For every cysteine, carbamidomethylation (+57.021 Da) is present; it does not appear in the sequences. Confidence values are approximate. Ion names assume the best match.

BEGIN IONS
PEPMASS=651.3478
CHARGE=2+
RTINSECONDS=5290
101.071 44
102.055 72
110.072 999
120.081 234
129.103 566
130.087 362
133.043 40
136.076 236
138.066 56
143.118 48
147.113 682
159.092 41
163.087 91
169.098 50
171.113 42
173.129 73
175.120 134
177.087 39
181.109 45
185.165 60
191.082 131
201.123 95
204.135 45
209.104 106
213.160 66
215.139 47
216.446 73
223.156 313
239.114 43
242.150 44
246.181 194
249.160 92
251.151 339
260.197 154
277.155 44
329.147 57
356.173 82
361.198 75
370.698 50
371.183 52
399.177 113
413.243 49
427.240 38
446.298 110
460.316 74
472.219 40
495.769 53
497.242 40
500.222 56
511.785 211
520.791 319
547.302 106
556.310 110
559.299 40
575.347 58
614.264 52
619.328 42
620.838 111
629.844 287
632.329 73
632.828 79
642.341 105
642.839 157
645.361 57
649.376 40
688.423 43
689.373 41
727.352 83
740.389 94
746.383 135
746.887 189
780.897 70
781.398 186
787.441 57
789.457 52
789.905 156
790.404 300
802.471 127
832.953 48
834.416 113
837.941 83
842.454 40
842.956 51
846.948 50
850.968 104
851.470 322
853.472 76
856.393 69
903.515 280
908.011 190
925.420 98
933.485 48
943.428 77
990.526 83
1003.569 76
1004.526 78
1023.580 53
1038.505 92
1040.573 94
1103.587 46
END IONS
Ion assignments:
y1	147.113
y2	246.181
y4	446.298
y6	688.423
y7	802.471
y8	903.515
y9	1040.573
y9++	520.791
y10++	556.310
b1	191.082
b3	399.177
b4	500.222
b5	614.264
b6	727.352
b7	856.393
b8	943.428
b8++	472.219
y1-H2O	129.103
y1-NH3	130.087
y9-H2O++	511.785
y10-H2O++	547.302
b8-H2O	925.420
b9-H2O	1038.505
a1	163.087
a3	371.183
parent-H2O++	642.341
parent-NH3++	642.839
int. SL-CO	173.129
int. AH-CO	181.109
int. LV-CO	185.165
int. SL	201.123
int. AH	209.104
int. LV	213.160
int. HT	239.114
E immonium	102.055
H immonium	110.072
F immonium	120.081
Interpretation: [Carbamyl]-FAHTNIESLVK
Match confidence: fairly high, 90%
Could also be: -
Calculated mass: 1300.6776 Da | Explained intensity: 51% | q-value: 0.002 | Source protein: Protein disulfide-isomerase A3 (Pdia3, P27773) | Position in protein: 184-194 | Taxon: Mus musculus | Measured neutral mass: 1300.681 Da | Residues the ladder does not order: none

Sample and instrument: The material is from Mus musculus. Experimental condition: genotype: wild type; health: healthy. Protease used: trypsin. The mass spectrometer used was Q Exactive HF-X, with HCD as the fragmentation method.